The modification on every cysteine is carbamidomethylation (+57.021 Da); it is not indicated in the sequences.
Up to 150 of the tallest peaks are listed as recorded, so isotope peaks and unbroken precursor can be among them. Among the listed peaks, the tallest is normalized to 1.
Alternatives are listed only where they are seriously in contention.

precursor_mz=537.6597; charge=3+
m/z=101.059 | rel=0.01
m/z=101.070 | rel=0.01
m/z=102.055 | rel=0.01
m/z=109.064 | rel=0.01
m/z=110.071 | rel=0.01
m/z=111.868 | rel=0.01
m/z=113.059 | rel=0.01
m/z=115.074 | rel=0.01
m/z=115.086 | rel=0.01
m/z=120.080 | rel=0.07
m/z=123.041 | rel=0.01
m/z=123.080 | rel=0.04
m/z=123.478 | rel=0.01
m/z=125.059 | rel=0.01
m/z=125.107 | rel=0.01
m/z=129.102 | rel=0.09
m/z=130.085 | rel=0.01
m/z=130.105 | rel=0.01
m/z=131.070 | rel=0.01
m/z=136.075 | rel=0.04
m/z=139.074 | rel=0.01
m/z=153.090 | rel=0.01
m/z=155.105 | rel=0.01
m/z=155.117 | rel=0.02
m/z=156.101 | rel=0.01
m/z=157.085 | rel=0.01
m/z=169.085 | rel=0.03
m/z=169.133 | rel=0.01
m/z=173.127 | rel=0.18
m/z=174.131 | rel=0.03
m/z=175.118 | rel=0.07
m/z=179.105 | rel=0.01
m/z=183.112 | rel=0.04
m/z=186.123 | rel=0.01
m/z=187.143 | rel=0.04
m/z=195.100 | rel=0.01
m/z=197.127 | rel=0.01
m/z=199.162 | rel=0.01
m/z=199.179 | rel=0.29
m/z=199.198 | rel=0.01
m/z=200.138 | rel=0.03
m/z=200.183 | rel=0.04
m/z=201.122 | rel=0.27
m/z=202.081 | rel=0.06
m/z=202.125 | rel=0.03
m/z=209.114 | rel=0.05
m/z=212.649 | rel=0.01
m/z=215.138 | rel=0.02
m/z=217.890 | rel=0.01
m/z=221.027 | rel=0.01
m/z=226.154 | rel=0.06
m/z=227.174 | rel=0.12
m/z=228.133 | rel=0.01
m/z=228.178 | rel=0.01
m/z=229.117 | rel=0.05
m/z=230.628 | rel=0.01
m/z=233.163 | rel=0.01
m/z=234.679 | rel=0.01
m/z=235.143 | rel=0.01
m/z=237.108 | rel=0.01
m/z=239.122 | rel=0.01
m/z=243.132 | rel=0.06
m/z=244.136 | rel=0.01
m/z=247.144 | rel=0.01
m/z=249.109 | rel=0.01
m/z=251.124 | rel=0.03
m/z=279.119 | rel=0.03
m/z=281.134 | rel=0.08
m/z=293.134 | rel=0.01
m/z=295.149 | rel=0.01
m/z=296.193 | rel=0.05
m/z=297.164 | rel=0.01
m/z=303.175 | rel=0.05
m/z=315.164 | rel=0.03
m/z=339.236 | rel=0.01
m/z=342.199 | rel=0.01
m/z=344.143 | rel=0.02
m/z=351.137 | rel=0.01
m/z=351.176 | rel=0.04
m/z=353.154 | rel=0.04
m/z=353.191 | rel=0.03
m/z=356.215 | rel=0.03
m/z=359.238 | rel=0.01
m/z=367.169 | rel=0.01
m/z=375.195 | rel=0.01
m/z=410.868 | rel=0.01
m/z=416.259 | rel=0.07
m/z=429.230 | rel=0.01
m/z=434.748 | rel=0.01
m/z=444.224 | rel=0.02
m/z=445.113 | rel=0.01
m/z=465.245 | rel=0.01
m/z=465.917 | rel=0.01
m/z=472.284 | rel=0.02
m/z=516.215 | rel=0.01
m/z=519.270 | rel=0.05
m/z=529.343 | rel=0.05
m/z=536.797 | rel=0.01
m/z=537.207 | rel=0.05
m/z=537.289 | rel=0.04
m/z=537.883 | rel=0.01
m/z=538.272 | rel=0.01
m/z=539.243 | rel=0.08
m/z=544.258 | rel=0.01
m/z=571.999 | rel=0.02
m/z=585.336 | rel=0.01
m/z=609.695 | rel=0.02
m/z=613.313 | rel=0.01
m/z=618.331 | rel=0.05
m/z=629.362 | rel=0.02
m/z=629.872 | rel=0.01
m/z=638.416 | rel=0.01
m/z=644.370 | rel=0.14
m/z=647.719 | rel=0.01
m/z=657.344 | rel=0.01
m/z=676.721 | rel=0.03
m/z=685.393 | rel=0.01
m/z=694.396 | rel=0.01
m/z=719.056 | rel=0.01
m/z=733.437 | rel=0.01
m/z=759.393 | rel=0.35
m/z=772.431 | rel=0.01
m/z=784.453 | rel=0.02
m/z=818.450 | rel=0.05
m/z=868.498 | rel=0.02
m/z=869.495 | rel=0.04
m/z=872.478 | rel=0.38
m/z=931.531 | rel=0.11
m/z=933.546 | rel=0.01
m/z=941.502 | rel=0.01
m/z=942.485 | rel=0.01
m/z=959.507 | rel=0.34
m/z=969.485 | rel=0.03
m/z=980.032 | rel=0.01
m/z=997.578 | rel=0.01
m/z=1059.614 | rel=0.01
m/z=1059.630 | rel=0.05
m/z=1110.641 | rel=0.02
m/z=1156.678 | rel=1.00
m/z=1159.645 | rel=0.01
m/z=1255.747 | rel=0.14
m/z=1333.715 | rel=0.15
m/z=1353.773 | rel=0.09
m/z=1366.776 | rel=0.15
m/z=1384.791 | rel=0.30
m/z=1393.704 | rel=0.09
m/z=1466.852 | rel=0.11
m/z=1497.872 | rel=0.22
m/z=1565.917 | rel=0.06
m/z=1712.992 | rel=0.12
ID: ILEVPKLK[Lactyl]VCALR
Estimated probability: 0.75
Also possible: none found
Neutral mass: 1609.957 Da
Assigned peaks: 102.055: E immonium; 175.118: y1; 199.179: a2; 200.183: a2 M+1; 227.174: b2; 228.178: b2 M+1; 339.236: internal PKL; 342.199: internal LEV; 356.215: b3; 359.238: y3; 444.224: internal VCAL; 519.270: y4; 618.331: y5; 638.416: internal PKLK[Lactyl]V; 818.450: y6; 931.531: y7; 1059.630: y8; 1156.678: y9; 1255.747: y10; 1366.776: y11-H2O; 1384.791: y11; 1497.872: y12

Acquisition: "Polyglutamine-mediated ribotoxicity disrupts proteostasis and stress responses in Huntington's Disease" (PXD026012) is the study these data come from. Species listed for the study: Homo sapiens and Mus musculus. The study asks how polyglutamine-expanded huntingtin disrupts translation, leading to ribosome pausing, collisions and eIF5A depletion in Huntington's disease models. Proteomics was done on isolated polysomes, including RNase-digested polysomes, and on detergent-resistant aggregate fractions from HD mouse brain and cultured cells. Recorded for this sample: method: HCD, Orbitrap MS/MS peak list (MaxQuant). The protein sample was treated with trypsin for digestion. These are deconvoluted peaks, so an ion of higher charge, the precursor included, can appear at its 1+ m/z.